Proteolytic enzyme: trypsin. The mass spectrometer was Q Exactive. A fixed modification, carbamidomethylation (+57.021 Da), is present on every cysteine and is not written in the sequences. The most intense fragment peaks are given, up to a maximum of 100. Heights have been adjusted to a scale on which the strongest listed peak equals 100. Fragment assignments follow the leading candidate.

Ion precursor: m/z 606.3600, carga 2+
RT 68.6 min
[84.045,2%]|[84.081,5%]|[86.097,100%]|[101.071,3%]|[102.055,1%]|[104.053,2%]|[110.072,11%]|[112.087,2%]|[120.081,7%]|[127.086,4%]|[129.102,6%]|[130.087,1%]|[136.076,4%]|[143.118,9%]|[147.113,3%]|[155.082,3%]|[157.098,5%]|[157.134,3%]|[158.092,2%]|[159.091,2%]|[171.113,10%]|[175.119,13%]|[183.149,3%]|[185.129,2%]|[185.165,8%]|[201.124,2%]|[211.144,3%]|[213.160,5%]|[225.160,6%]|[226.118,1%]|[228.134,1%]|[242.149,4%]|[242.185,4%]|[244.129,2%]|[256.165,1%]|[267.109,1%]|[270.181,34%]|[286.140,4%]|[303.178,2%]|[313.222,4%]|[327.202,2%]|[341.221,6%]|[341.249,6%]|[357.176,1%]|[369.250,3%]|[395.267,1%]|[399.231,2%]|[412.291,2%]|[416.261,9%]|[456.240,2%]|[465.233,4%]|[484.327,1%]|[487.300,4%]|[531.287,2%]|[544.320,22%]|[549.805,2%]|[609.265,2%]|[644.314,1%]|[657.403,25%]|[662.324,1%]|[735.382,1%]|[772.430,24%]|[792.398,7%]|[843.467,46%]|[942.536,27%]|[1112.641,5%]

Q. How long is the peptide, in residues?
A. It has 12 residues.

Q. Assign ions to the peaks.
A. y1 175.12, y2 303.18, y3 416.26, y4 487.30, y5 544.32, y6 657.40, y7 772.43, y8 843.47, y9 942.54, y11 1112.64, b2 157.10, b3 270.18, b4 369.25, y1-17 158.09, y3-17 399.23, a2 129.10, a3 242.19, int(GI-28) 143.12, int(AL-28) 157.13, int(GI) 171.11, int(AL) 185.13, int(IV-28) 185.17, int(IV) 213.16, int(LQ) 242.15, int(VAD) 286.14, int(ADLG) 357.18, immonium Q-17 84.05, immonium L/I 86.10, immonium Q 101.07, immonium R-17 112.09

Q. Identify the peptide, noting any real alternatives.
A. VGIVADLGALQR
Chance of being right: 0.99

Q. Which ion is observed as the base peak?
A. Identity of m/z 86.097: immonium L/I - the immonium ion of leucine or isoleucine.

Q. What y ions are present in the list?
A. y1, y2, y3, y4, y5, y6, y7, y8, y9 and y11.